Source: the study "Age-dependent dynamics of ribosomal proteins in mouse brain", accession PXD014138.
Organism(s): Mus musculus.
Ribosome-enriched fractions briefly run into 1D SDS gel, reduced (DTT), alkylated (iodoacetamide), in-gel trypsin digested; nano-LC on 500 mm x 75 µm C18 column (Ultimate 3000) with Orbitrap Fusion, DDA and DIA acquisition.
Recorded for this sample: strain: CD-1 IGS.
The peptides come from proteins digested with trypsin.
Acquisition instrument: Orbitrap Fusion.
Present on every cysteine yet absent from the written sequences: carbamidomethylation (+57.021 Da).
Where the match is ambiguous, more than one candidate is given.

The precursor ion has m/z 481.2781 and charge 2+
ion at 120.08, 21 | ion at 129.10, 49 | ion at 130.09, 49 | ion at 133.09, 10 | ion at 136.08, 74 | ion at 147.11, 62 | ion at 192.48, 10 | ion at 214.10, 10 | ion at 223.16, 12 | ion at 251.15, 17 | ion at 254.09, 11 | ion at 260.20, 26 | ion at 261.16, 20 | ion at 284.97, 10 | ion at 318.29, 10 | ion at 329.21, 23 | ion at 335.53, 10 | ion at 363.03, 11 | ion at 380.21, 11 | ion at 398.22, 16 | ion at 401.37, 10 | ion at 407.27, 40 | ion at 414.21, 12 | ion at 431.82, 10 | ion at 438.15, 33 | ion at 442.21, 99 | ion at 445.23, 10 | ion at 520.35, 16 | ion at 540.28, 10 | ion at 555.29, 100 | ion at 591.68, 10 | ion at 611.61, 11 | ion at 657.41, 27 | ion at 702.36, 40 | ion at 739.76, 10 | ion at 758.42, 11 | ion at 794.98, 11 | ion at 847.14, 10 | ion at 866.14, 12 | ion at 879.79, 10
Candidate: [Formyl]-LYHLFLK [0.90]
Molecular formula: C49H72N10O10
Intensity explained: 72%
Cleavages seen: 5 of 6
Protein's organism: Mus musculus
Neutral mass: 960.542 Da
Order not fixed by the main ion series: L1-Y2
Peak labels: 120.08: imm. F; 129.10: y1-H2O; 130.09: y1-NH3; 136.08: imm. Y; 147.11: y1; 251.15: internal-HL; 260.20: y2; 261.16: internal-LF; 329.21: y5++; 398.22: internal-HLF; 407.27: y3; 414.21: a3; 442.21: b3; 520.35: y4; 555.29: b4; 657.41: y5; 702.36: b5